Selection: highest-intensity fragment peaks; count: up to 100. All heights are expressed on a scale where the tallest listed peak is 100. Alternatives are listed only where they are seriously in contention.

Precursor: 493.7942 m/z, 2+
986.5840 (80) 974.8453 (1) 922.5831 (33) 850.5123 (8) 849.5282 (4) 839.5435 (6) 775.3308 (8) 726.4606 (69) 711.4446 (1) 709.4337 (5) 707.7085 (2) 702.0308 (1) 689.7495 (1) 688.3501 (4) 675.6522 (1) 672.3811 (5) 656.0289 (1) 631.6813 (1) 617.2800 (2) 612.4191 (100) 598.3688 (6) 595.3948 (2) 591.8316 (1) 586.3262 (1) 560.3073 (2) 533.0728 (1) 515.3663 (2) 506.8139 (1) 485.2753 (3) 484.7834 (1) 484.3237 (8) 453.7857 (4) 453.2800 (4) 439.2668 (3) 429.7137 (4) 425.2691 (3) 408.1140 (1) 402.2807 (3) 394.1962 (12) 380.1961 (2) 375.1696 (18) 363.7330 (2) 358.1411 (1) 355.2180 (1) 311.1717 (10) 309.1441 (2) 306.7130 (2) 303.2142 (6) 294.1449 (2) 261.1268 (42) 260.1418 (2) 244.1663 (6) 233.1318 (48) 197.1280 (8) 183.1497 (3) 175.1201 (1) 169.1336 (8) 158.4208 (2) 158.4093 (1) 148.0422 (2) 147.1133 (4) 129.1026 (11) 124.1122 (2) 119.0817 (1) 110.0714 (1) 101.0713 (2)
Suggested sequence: M(ox)LNPIVRK, almost certain
Mods: oxidation on M1 | Chemical formula: C43H79N13O11S | Bonds covered: 7 of 7 | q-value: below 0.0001
Ion assignments: y1 (147.1133), y2 (303.2142), y3 (402.2807), y4 (515.3663), y5 (612.4191), y5++ (306.7130), y6 (726.4606), y6++ (363.7330), y7 (839.5435), b2 (261.1268), b3 (375.1696), y1-H2O (129.1026), y5-NH3 (595.3948), y6-NH3 (709.4337), y6-NH3++ (355.2180), b2-CH4SO (197.1280), b3-CH4SO (311.1717), b3-NH3 (358.1411), a2 (233.1318), p (986.5840)

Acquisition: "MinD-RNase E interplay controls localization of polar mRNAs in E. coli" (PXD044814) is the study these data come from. Origin (species): Escherichia coli. Protein digestion was performed with trypsin. These spectra were measured on Q Exactive Plus. The peak lists were processed by MaxQuant, which moves fragments of known charge to their 1+ m/z.